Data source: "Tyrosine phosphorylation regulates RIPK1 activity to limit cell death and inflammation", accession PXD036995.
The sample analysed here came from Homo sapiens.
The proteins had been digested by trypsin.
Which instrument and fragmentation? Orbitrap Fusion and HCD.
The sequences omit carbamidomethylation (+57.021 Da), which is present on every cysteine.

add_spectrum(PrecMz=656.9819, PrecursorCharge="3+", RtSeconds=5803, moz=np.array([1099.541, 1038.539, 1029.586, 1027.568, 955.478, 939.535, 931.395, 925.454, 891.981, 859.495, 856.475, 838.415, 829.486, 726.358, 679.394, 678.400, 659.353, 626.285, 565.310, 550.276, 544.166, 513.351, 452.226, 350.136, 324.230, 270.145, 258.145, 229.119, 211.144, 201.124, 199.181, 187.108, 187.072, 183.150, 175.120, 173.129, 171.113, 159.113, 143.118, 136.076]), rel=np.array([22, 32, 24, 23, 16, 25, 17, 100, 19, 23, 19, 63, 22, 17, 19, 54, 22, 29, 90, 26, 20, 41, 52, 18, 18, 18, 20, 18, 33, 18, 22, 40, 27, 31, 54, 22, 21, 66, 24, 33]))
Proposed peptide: FSDLYM[+15.9949]ASLSCLLNYR
Probability correct: 99%
Theoretical neutral mass: 1967.9121 Da | Backbone bonds with an ion: 9 of 15
Ion assignments:
- 175.120: y1
- 452.226: y3
- 565.310: y4
- 678.400: y5
- 838.415: y6
- 925.454: y7
- 1038.539: y8
- 350.136: b3
- 626.285: b5
- 931.395: b8
- 173.129: internal-SL-CO
- 201.124: internal-SL
- 229.119: internal-DL
- 136.076: imm(Y)